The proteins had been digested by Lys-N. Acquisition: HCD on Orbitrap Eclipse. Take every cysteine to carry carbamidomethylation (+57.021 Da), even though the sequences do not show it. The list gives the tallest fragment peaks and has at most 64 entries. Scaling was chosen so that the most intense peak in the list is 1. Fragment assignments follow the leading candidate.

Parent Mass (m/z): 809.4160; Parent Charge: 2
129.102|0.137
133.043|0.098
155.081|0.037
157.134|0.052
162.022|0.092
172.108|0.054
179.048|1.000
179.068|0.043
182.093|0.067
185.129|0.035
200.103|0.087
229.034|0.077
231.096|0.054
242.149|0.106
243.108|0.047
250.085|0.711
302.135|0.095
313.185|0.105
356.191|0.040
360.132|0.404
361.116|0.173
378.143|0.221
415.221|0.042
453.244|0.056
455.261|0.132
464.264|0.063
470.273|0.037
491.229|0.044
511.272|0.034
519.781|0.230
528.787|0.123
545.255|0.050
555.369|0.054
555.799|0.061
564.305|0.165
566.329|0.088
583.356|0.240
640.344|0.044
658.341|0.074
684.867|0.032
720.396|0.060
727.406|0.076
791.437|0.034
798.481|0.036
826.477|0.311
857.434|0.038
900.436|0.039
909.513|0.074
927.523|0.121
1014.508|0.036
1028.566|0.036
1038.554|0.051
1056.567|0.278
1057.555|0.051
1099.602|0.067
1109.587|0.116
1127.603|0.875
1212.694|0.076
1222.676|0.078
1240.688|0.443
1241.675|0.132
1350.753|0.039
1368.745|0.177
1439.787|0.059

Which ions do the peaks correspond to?
y1 +C: 179.048
y2 +A: 250.085
y3 +Q: 378.143
y4 +I: 491.229
b4: 470.273
b5 +I: 583.356
b7 +GS: 727.406
b8 +V: 826.477
b9 +T: 927.523
b9²⁺: 464.264
b10 +E: 1056.567
b10²⁺: 528.787
b11 +A: 1127.603
b11²⁺: 564.305
b12 +I: 1240.688
b13 +Q: 1368.745
b14 +A: 1439.787
b14²⁺: 720.396
y3-H2O: 360.132
y3-NH3: 361.116
b4-NH3: 453.244
b5-NH3: 566.329
b9-H2O: 909.513
b9-H2O²⁺: 455.261
b10-H2O: 1038.554
b10-H2O²⁺: 519.781
b11-H2O: 1109.587
b12-H2O: 1222.676
a8: 798.481
a10: 1028.566
a11: 1099.602
a12: 1212.694
internal AI-CO: 157.134
internal QA-CO: 172.108
internal AI: 185.129
internal QA: 200.103
internal TE: 231.096
internal QI: 242.149
internal NQ: 243.108
internal TEA: 302.135
internal AIQ: 313.185
internal NQI: 356.191
internal TEAI: 415.221
Imm-C(cam): 133.043

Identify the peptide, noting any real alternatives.
1. KVNQIGSVTEAIQAC (99%)

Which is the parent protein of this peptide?
Gamma-enolase (ENO2, P09104), residues 343 to 357.

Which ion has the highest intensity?
At m/z 179.048: y1, corresponding to the last residue (C), charge 1+.

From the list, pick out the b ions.
b4, b5, b7, b8, b9, b10, b11, b12, b13 and b14.